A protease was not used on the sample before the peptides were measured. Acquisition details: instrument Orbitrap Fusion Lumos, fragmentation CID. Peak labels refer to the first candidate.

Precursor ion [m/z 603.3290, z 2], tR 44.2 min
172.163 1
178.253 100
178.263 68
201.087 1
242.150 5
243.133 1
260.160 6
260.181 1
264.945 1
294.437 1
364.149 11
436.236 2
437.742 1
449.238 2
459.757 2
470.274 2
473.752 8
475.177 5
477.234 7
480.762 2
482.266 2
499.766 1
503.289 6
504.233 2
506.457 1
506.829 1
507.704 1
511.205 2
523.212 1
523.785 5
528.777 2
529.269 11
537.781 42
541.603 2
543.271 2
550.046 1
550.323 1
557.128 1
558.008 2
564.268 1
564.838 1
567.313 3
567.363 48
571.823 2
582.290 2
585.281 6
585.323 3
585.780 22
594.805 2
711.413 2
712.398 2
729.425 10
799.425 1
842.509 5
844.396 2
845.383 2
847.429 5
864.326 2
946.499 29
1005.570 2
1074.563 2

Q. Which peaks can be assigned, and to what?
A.
b2+ 201.087
y2-H2O+ 242.150
y2-NH3+ 243.133
y2+ 260.160
b3+ 364.149
a4+ 449.238
int. QKNV 470.274
b8++ 473.752
b4+ 477.234
y8++ 503.289
b9-H2O++ 528.777
b9-NH3++ 529.269
b9++ 537.781
y6-NH3+ 712.398
y6+ 729.425
y7+ 842.509
b7+ 847.429
b8+ 946.499
y8+ 1005.570
b9+ 1074.563

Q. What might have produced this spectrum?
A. AEYIQKNVQL
Chance of being right: 99%

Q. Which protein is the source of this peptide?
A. Proteasome subunit beta type-2 (PSMB2, P49721), residues 57 to 66.